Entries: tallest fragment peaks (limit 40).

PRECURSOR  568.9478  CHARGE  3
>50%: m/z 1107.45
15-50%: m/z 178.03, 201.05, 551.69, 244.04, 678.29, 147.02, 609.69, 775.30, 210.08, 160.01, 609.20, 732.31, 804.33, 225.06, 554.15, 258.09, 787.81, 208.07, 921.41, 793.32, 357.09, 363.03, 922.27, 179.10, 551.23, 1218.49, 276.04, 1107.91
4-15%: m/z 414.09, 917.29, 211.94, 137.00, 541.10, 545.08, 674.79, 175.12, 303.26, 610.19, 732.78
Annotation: y_1 147.02 | b_2-NH3 225.06 | y_2-H2O 258.09 | y_2 276.04 | b_3 357.09 | y_3 363.03 | y_10++ 554.15 | y_11-H2O++ 609.20 | y_12++ 674.79 | y_6 678.29 | y_13++ 732.31 | y_7-H2O 775.30 | y_14-NH3++ or y_14-H2O++ 787.81 | y_7 793.32 | y_8 921.41 | y_10 1107.45 | y_11-NH3 1218.49
Best candidate: LQDIQGEKDSLDSEK (0.99)
Elemental formula: C70H117N19O30
Precursor mass error: +0.1 ppm
Intensity explained: 48%
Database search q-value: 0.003
Measured neutral mass: 1703.822 Da

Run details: The digesting enzyme was trypsin. Fragmentation was done with HCD. Fragment m/z values are accurate only to about 0.5.